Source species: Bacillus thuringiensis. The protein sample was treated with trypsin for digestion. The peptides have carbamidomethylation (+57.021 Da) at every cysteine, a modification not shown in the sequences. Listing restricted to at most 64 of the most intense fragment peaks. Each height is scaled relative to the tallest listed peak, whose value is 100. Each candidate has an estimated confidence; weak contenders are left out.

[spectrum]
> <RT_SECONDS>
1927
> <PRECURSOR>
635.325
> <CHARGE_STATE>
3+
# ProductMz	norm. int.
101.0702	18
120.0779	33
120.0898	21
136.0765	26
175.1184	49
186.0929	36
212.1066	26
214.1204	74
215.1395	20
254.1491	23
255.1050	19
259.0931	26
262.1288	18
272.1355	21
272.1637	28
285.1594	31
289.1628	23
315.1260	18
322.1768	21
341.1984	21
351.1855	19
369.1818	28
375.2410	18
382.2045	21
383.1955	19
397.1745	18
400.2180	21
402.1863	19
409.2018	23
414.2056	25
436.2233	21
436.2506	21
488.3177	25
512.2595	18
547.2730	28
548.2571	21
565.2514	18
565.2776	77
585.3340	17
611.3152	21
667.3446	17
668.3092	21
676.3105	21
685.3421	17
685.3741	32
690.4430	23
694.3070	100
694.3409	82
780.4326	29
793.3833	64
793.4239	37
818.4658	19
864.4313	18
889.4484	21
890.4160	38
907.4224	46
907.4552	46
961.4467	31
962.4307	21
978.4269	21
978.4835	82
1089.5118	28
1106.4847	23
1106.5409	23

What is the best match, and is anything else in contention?
VNAELTGLQANVEEFNR
Certainty: near certain, 99%

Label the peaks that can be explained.
- 101.0702: imm. Q
- 120.0779: imm. F
- 175.1184: y1
- 214.1204: b2
- 215.1395: internal LT
- 259.0931: internal EE
- 272.1355: y2-NH3
- 285.1594: b3
- 289.1628: y2
- 397.1745: b4-NH3
- 400.2180: internal TGLQ
- 414.2056: b4
- 436.2233: y3
- 547.2730: y4-H2O
- 548.2571: y4-NH3
- 565.2776: y4
- 611.3152: b6-NH3
- 667.3446: b7-H2O
- 676.3105: y5-H2O
- 685.3421: b7
- 694.3070: y5
- 780.4326: b8-H2O
- 793.3833: y6
- 890.4160: y7-NH3
- 907.4224: y7
- 961.4467: y8-NH3
- 1089.5118: y9-NH3
- 1106.5409: y9

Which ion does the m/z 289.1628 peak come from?
The peak at m/z 289.1628 is assigned to y2, which represents the last 2 residues (NR), charge 1+.

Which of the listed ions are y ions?
y1, y2, y3, y4, y5, y6, y7 and y9.

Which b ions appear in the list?
b2, b3, b4 and b7.